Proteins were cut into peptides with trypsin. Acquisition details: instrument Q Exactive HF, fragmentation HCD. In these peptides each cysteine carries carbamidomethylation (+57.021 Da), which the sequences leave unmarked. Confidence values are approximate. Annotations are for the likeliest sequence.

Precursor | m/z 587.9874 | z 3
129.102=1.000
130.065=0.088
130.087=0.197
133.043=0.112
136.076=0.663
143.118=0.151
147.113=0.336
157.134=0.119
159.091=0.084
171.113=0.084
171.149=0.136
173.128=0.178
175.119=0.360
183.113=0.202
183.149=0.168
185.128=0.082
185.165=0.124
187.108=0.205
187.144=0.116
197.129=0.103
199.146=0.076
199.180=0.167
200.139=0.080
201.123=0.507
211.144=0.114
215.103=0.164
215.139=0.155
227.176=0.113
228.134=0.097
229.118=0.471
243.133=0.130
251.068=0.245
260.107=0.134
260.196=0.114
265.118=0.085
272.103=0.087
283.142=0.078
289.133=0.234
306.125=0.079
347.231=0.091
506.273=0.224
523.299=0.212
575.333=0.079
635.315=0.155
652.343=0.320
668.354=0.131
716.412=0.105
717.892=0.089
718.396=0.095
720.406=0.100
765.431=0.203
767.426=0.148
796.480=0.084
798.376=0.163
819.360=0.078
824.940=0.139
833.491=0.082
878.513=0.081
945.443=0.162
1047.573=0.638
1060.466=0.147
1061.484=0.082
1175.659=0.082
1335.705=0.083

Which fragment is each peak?
m/z 147.113: y1 +K
m/z 260.196: y2 +L
m/z 347.231: y3 +S
m/z 575.333: y5 +EV
m/z 1047.573: y9
m/z 1175.659: y10 +K
m/z 1335.705: y11 +C
m/z 668.354: y11++
m/z 717.892: y12++ +V
m/z 767.426: y13++ +V
m/z 824.940: y14++ +D
m/z 229.118: b2 +ID
m/z 129.102: y1-H2O
m/z 130.087: y1-NH3
m/z 215.139: y4-NH3++
m/z 201.123: a2
m/z 133.043: C(cam) immonium
m/z 718.396: y12++ iso1

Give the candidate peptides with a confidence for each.
  IDVVCKPDFIEVSLK, 99%
Apparently also in the isolation window: M[Oxidation]WEYEELLEGYKR (3+, m/z 587.94): y1 175.119, y4 523.299, y5 652.343, y6 765.431, y7 878.513